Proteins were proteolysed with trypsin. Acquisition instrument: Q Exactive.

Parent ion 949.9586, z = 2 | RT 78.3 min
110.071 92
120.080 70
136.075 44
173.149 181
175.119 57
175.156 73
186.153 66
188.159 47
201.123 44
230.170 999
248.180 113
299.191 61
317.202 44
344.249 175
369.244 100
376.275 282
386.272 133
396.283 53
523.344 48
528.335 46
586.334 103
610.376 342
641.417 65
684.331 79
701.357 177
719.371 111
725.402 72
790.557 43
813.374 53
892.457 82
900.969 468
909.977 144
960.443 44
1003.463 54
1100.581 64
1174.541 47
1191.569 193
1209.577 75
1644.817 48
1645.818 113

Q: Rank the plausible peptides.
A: [+229.1629]-RMS[+79.9663]DEFVDSFK[+229.1629]
Match probability: 0.99

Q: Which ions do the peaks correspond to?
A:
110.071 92 unknown
120.080 70 imm F
136.075 44 unknown
173.149 181 unknown
175.119 57 unknown
175.156 73 unknown
186.153 66 unknown
188.159 47 unknown
201.123 44 unknown
230.170 999 tag ion
248.180 113 unknown
299.191 61 unknown
317.202 44 unknown
344.249 175 unknown
369.244 100 unknown
376.275 282 y1
386.272 133 b1
396.283 53 unknown
523.344 48 y2
528.335 46 unknown
586.334 103 b3-98
610.376 342 y3
641.417 65 unknown
684.331 79 unknown
701.357 177 b4-98
719.371 111 unknown
725.402 72 y4
790.557 43 unknown
813.374 53 unknown
892.457 82 unknown
900.969 468 prec-98^2+
909.977 144 unknown
960.443 44 unknown
1003.463 54 unknown
1100.581 64 y7
1174.541 47 unknown
1191.569 193 b8-98
1209.577 75 unknown
1644.817 48 unknown
1645.818 113 unknown

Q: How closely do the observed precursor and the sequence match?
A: Theoretical m/z = 949.9598, thus error = -1.3 ppm.

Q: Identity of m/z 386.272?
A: m/z 386.272 is due to b1, that is, the first residue (R), charge 1+.

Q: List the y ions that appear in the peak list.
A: y1, y2, y3, y4 and y7.